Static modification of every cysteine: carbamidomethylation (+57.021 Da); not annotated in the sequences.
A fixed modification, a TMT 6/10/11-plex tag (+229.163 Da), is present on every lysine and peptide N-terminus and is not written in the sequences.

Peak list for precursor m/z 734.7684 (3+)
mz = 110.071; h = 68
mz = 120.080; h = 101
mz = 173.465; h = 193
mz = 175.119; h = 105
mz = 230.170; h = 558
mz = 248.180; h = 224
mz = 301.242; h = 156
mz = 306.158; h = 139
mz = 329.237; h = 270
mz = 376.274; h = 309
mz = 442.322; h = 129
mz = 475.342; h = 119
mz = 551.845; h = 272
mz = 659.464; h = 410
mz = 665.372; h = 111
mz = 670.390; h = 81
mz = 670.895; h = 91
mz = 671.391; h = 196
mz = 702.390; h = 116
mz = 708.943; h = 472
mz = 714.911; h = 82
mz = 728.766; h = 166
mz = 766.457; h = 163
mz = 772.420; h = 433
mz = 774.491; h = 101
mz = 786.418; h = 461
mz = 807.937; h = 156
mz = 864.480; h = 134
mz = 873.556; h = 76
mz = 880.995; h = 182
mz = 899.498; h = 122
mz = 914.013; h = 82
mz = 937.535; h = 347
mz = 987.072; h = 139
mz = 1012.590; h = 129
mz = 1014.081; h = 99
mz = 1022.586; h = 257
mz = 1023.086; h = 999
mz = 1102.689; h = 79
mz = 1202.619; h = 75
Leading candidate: VLGGDDGKEVDAIVK - 99%
Mods: only the fixed ones; Chemical formula: C89[13C]12H171N20[15N]3O30; Explained intensity: 61%; Protein: Putative transporter protein (CTHT_0004540, G0RXW6); Location: 268-282; Observed mass: 2201.283 Da; Order not shown by the fragments: G3-D5, G7-E9
Ion assignments: 230.170: whole tag; 708.943: y9^2+; 786.418: b6; 772.420: b11^2+; 659.464: y4; 937.535: y14^2+; 376.274: y1; 329.237: b1; 671.391: b5; 880.995: y13^2+; 728.766: precursor-18^3+; 766.457: y10^2+; 807.937: b12^2+; 301.242: a1; 864.480: b13^2+; 442.322: b2; 475.342: y2; 665.372: b9^2+; 774.491: y5; 714.911: b10^2+; 914.013: b14^2+; 873.556: y6

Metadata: Sample: Thermochaetoides thermophila. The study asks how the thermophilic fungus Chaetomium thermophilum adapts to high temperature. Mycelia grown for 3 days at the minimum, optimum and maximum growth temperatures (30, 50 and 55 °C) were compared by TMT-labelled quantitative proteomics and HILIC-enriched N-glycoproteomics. Proteolysis was carried out with trypsin. Instrument used: Q Exactive Plus. Fragmentation used: HCD.